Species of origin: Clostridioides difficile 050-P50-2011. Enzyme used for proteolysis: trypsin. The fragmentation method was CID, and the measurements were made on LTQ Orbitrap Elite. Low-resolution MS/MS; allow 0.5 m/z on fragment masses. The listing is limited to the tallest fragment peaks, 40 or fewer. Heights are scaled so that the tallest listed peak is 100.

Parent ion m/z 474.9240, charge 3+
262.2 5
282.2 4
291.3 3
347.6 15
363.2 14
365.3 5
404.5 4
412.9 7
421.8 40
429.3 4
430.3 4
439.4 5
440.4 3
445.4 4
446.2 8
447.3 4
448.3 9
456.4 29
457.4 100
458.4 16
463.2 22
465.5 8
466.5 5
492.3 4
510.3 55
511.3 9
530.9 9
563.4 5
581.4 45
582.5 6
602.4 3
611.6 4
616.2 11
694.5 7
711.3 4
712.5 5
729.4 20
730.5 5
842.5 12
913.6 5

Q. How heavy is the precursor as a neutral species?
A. 1421.750 Da, where the mass equals 3 times (m/z − 1.00728).

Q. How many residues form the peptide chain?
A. Residue count: 13.

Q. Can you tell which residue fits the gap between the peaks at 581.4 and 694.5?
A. Taking the difference yields 113.1, in agreement with leucine or isoleucine (L/I), residue mass 113.1.

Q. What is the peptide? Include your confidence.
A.
* NSTEALLLAFTSR	99%

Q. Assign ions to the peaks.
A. 262.2 -> y2; 291.3 -> y5(2+); 347.6 -> y6(2+); 363.2 -> y3; 365.3 -> b7(2+); 404.5 -> y7(2+); 412.9 -> b8-H2O(2+); 421.8 -> b8(2+); 448.3 -> b9-H2O(2+); 457.4 -> b9(2+); 492.3 -> y4-H2O; 510.3 -> y4; 511.3 -> y4 iso1; 530.9 -> b10(2+); 563.4 -> y5-H2O; 581.4 -> y5; 582.5 -> y5 iso1; 602.4 -> y11-H2O(2+); 611.6 -> y11(2+); 694.5 -> y6; 729.4 -> b7; 730.5 -> b7 iso1; 842.5 -> b8; 913.6 -> b9

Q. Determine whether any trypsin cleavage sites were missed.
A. Missed sites: 0.

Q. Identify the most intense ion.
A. Ion: b9(2+). m/z: 457.4. Corresponds to the first 9 residues (NSTEALLLA), charge 2+.

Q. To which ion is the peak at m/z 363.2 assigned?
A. It is y3 at m/z 363.2: the last 3 residues (TSR), charge 1+.